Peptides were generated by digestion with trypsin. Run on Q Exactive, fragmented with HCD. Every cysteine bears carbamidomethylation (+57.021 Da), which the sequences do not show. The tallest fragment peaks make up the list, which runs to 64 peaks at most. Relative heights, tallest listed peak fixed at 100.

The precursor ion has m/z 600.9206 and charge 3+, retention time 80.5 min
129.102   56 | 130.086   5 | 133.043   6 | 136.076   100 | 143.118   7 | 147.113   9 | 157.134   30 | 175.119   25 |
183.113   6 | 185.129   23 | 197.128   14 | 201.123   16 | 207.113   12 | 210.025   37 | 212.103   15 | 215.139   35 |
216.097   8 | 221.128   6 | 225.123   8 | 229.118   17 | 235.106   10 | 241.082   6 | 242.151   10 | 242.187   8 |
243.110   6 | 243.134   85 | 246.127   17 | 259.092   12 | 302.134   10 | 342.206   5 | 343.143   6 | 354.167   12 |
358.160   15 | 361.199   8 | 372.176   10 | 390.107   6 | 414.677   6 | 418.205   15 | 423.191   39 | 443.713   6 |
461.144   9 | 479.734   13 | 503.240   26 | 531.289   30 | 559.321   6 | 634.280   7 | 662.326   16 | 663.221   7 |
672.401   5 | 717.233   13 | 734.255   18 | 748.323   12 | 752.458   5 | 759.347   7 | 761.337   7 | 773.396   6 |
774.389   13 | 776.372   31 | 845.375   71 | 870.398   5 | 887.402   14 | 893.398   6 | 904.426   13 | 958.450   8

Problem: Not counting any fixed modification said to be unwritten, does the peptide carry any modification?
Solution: No modification to report.

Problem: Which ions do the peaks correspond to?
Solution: 175.119 [y1], 418.205 [y3], 531.289 [y4], 662.326 [y5], 776.372 [y6], 904.426 [y7], 663.221 [b5], 734.255 [b6], 759.347 [y6-NH3], 887.402 [y7-NH3], 443.713 [y7-H2O 2+], 717.233 [b6-NH3], 133.043 [a1], 246.127 [a2], 390.107 [internal-CDN], 461.144 [internal-CDNA], 136.076 [imm Y]

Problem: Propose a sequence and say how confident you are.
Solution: CICDNAYQNMLQDR 99%

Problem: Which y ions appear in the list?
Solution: y1, y3, y4, y5, y6 and y7.

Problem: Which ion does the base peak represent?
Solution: m/z 136.076 is labelled imm Y, which refers to the immonium ion of tyrosine.

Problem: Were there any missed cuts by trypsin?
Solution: None present.